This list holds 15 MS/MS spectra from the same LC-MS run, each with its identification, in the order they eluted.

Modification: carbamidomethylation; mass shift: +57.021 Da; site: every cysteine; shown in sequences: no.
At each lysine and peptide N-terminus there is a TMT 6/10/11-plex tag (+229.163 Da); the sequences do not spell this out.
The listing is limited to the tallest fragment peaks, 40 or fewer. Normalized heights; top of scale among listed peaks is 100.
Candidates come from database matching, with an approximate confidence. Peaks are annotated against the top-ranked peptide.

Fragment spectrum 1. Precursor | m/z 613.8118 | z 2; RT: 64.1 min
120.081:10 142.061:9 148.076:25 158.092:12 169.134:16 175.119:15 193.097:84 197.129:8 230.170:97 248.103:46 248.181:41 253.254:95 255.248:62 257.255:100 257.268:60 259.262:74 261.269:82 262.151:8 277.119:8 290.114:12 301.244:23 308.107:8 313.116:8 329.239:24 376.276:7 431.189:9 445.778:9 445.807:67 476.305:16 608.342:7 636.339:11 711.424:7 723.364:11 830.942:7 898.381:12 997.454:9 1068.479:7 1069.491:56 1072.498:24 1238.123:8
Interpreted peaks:
  120.081 Imm-F
  158.092 y1-NH3
  175.119 y1
  230.170 cleaved tag
  262.151 y2
  301.244 a1
  329.239 b1
  476.305 b2
  608.342 a3
  636.339 b3
  723.364 b4
  898.381 y7
Candidates:
- VFCSQNSR 90%
Monoisotopic mass: 1225.6076 Da
Source protein: Heat shock 70 kDa protein 14 (MGAL_10B010577, A0A8B6HDA8)

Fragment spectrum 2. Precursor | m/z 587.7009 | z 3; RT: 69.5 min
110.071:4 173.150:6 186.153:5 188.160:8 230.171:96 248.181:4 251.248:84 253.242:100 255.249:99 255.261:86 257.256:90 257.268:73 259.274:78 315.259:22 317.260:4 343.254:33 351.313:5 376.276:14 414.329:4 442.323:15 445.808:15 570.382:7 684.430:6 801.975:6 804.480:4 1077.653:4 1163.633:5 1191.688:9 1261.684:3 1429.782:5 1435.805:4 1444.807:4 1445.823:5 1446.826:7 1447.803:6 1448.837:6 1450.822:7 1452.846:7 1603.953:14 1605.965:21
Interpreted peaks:
  230.171 cleaved tag
  315.259 a1
  343.254 b1
  376.276 y1
  414.329 a2
  442.323 b2
  570.382 b3
  684.430 b4
Candidates:
- LVQNTNEKK 90%
Monoisotopic mass: 1760.0765 Da

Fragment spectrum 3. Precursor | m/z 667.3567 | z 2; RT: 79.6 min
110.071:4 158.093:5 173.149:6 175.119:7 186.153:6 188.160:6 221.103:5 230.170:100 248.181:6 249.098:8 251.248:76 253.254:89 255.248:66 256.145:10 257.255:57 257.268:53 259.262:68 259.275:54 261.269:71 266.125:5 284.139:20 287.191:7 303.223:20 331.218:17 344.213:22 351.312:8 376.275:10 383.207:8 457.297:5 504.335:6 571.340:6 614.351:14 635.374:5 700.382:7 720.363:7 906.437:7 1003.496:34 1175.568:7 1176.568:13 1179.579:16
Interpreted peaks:
  158.093 y1-NH3
  175.119 y1
  230.170 cleaved tag
  303.223 a1
  331.218 b1
  614.351 b3
  720.363 y7
  906.437 y8
  1003.496 y9
Candidates:
- TPWVQSSGSR 90%
Monoisotopic mass: 1332.6989 Da
Source protein: Nuclear pore complex protein Nup205 (MGAL_10B047210, A0A8B6G6A8)

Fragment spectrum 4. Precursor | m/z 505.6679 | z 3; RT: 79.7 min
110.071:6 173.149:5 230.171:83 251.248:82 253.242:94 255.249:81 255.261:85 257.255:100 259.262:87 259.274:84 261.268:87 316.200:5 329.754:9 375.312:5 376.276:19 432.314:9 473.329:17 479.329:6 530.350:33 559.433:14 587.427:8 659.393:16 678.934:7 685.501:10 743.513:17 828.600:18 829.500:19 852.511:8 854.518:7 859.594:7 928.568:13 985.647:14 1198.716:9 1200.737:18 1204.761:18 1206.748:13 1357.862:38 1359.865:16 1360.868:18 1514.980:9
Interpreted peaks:
  230.171 cleaved tag
  376.276 y1
  473.329 y2
  530.350 y3
  559.433 a1
  587.427 b1
  659.393 y4
  743.513 b3
  829.500 y6
  928.568 y7
  985.647 b5
  1514.980 prec
Candidates:
- KVGLEGPK 90%
Monoisotopic mass: 1513.9800 Da

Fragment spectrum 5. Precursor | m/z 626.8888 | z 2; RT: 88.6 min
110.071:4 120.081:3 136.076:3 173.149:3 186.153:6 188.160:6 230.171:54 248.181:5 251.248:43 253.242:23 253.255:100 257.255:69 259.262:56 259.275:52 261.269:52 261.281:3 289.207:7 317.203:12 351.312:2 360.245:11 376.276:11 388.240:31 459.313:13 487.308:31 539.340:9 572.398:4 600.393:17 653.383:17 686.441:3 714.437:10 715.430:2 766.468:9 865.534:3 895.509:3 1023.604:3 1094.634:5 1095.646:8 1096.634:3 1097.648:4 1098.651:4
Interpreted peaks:
  136.076 Imm-Y
  230.171 cleaved tag
  289.207 a1
  317.203 b1
  360.245 a2
  376.276 y1
  388.240 b2
  459.313 a3
  487.308 b3
  539.340 y2
  572.398 a4
  600.393 b4
  653.383 y3
  686.441 a5
  714.437 b5
  766.468 y4
  865.534 y5
Candidates:
- SAVINYK 99%
Monoisotopic mass: 1251.7593 Da
Source protein: non-specific serine/threonine protein kinase (MGAL_10B030722, A0A8B6GUF9)

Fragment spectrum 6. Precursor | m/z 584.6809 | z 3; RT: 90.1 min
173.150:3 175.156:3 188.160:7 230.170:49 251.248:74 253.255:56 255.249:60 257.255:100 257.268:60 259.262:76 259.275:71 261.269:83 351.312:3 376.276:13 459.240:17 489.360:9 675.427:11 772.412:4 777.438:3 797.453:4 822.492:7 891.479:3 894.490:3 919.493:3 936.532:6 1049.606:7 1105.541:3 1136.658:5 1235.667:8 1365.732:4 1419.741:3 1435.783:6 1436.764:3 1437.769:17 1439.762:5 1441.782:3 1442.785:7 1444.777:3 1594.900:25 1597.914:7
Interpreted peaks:
  230.170 cleaved tag
  376.276 y1
  459.240 b2
  489.360 y2
  675.427 y4
  822.492 y5
  936.532 y6
Candidates:
- NDKNFGELK 90%
Monoisotopic mass: 1751.0186 Da

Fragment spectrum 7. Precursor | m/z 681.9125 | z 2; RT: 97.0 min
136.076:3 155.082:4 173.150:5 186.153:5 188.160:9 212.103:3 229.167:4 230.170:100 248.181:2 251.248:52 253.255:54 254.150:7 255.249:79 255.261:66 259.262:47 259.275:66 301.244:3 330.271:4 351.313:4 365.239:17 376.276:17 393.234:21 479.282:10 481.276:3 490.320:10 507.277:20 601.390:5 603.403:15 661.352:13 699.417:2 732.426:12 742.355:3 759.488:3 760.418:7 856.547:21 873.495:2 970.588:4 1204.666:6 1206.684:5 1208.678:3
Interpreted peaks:
  136.076 Imm-Y
  230.170 cleaved tag
  254.150 internal PGV
  365.239 a1
  376.276 y1
  393.234 b1
  479.282 a2
  481.276 internal PGVLN
  490.320 y2
  507.277 b2
  603.403 y3
  661.352 b4
  732.426 a5
  759.488 y5
  760.418 b5
  856.547 y6
  970.588 y7
Candidates:
- YNPGVLNK 99%
Monoisotopic mass: 1361.8073 Da
Source protein: alpha-L-fucosidase (MGAL_10B027816, A0A8B6FY47)

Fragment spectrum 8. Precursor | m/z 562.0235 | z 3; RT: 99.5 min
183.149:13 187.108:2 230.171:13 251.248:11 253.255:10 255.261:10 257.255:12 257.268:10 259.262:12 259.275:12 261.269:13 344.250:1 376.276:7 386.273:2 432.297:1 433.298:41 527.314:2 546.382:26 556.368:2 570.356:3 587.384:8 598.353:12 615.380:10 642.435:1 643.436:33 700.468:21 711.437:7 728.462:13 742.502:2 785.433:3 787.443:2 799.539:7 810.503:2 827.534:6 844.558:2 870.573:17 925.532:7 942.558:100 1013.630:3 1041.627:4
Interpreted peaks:
  230.171 cleaved tag
  376.276 y1
  386.273 b1
  433.298 y2
  527.314 b3-NH3
  546.382 y3
  587.384 a4
  598.353 b4-NH3
  615.380 b4
  643.436 y4
  700.468 a5
  711.437 b5-NH3
  728.462 b5
  742.502 y5
  799.539 a6
  810.503 b6-NH3
  827.534 b6
  925.532 b7-NH3
  942.558 b7
  1013.630 a8
  1041.627 b8
Candidates:
- RTGAIVDVPIGK 99%
Monoisotopic mass: 1683.0449 Da
Source protein: ATP synthase subunit alpha (MGAL_10B056553, A0A8B6CRC1)

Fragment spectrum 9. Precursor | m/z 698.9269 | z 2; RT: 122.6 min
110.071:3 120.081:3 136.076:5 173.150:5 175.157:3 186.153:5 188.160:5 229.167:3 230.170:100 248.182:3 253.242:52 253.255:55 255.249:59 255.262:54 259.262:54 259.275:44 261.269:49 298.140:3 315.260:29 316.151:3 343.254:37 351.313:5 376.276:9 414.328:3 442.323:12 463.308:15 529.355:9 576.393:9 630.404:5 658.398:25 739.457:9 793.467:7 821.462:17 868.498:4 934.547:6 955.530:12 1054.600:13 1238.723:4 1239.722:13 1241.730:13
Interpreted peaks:
  136.076 Imm-Y
  230.170 cleaved tag
  298.140 internal VSE-H2O
  315.260 a1
  316.151 internal VSE
  343.254 b1
  376.276 y1
  414.328 a2
  442.323 b2
  463.308 y2
  529.355 b3
  576.393 y3
  630.404 a4
  658.398 b4
  739.457 y4
  793.467 a5
  821.462 b5
  868.498 y5
  934.547 b6
  955.530 y6
  1054.600 y7
Candidates:
- IVSEYLSK 99%
Monoisotopic mass: 1395.8379 Da
Source protein: Glycine--tRNA ligase (MGAL_10B063688, A0A8B6D126)

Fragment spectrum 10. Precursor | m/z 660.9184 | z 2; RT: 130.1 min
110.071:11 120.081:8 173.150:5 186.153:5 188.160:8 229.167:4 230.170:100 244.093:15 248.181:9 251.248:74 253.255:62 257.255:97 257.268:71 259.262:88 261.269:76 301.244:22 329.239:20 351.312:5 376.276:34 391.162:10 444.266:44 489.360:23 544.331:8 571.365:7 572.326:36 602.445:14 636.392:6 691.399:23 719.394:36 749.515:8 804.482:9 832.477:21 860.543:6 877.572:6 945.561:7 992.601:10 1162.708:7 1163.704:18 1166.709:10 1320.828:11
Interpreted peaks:
  120.081 Imm-F
  230.170 cleaved tag
  301.244 a1
  329.239 b1
  376.276 y1
  391.162 internal DQF
  444.266 b2
  489.360 y2
  544.331 a3
  572.326 b3
  602.445 y3
  691.399 a4
  719.394 b4
  749.515 y4
  804.482 a5
  832.477 b5
  860.543 y5-NH3
  877.572 y5
  945.561 b6
  992.601 y6
  1320.828 prec
Candidates:
- VDQFIIK 99%
Monoisotopic mass: 1319.8219 Da
Source protein: Anoctamin (MGAL_10B007630, A0A8B6D6T7)

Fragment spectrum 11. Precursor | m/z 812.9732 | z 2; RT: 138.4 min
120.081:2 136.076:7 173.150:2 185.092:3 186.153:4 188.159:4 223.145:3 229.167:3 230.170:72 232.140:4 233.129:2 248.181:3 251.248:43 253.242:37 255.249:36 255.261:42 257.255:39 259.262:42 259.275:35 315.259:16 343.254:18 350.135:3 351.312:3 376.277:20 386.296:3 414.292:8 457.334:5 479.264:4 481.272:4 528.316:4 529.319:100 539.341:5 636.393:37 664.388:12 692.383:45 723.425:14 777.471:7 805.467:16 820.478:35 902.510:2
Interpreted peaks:
  136.076 Imm-Y
  185.092 internal PS
  230.170 cleaved tag
  315.259 a1
  343.254 b1
  350.135 internal ADY
  376.277 y1
  386.296 a2
  414.292 b2
  529.319 b3
  539.341 y2
  636.393 y3
  664.388 a4
  692.383 b4
  723.425 y4
  777.471 a5
  805.467 b5
  820.478 y5
Candidates:
- LADYIPSPYK 99%
Monoisotopic mass: 1623.9278 Da
Source protein: Cytochrome c domain-containing protein (MGAL_10B032377, A0A8B6FTB7)

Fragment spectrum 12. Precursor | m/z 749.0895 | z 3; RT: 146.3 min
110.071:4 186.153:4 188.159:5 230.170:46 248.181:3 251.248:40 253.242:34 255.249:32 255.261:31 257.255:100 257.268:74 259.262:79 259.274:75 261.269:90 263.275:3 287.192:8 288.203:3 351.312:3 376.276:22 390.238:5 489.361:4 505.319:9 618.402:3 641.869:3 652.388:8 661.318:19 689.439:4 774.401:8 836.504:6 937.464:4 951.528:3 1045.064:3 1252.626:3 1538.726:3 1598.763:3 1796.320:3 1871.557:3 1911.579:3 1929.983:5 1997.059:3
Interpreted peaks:
  230.170 cleaved tag
  287.192 b1
  376.276 y1
  390.238 a2
  489.361 y2
  618.402 y3
  661.318 b5
  689.439 y4
  774.401 b6
  836.504 y5
  937.464 b7
  951.528 y6
Candidates:
- GMGADLYKDFAEIK 90%
Monoisotopic mass: 2244.2433 Da
Source protein: Prostaglandin-H2 D-isomerase / glutathione transferase (MGAL_10B084546, A0A8B6DUI6)

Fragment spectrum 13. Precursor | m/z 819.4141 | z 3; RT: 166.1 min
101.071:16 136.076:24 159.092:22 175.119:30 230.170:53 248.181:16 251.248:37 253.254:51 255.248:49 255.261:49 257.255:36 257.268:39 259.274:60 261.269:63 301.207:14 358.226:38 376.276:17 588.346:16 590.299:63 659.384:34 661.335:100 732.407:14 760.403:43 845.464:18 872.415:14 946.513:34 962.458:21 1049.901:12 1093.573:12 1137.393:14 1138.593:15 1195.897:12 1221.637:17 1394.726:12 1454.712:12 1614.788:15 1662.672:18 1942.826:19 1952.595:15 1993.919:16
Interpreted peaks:
  101.071 Imm-Q
  159.092 Imm-W
  175.119 y1
  230.170 cleaved tag
  588.346 y5
  590.299 b4
  659.384 y6
  661.335 b5
  732.407 a6
  760.403 b6
  845.464 y7
  946.513 y8
  962.458 b8
  1093.573 y9
  1221.637 y10
Candidates:
- STGDAVSDTTAQFTWAVSNLR 99%
Monoisotopic mass: 2455.2182 Da

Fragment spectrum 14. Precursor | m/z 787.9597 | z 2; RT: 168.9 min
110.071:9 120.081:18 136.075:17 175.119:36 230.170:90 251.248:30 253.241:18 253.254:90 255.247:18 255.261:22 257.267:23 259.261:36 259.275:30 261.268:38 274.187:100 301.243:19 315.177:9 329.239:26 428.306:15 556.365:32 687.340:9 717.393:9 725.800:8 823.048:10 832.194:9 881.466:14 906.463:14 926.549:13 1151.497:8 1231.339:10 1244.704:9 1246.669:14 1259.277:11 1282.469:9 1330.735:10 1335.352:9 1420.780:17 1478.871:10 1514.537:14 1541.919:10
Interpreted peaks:
  120.081 Imm-F
  175.119 y1
  230.170 cleaved tag
  274.187 y2
  301.243 a1
  329.239 b1
  428.306 b2
  556.365 b3
  906.463 y7
  926.549 b6
  1246.669 y10
Candidates:
- VVQLQELFDVR 99%
Monoisotopic mass: 1573.9031 Da
Source protein: Dynein heavy chain, axonemal (MGAL_10B018576, A0A8B6FGA8)

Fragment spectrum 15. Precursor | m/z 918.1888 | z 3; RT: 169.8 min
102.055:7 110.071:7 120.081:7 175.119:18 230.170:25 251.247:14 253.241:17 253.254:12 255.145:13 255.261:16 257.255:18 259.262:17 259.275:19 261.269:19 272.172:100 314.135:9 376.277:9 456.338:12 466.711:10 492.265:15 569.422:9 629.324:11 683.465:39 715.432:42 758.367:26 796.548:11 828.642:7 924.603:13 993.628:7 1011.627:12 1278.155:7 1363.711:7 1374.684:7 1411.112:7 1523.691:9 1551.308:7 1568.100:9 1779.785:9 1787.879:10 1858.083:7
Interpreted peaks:
  102.055 Imm-E
  230.170 cleaved tag
  314.135 internal PDT
  376.277 y1
  456.338 b2
  569.422 b3
  683.465 b4
  715.432 y4
  796.548 b5
  924.603 b6
  993.628 b7-H2O
  1011.627 b7
Candidates:
- LLLNIQSVSPDTVEIADPQNK 90%
Monoisotopic mass: 2751.5424 Da
Source protein: Phosphatidylinositol glycan, class S (MGAL_10B050089, A0A8B6DEL7)

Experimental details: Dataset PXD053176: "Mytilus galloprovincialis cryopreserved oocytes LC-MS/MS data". In terms of species, the sample is from Mytilus galloprovincialis. The sample: material: oocytes; multiplexed conditions: seawater control, DMSO 1.5 M, ethylene glycol 1.5 M, each cryoprotectant with flash freezing or monitored slow freezing; fraction: 6. Digestion of the proteins employed trypsin. The peptides were measured on LTQ Orbitrap Elite.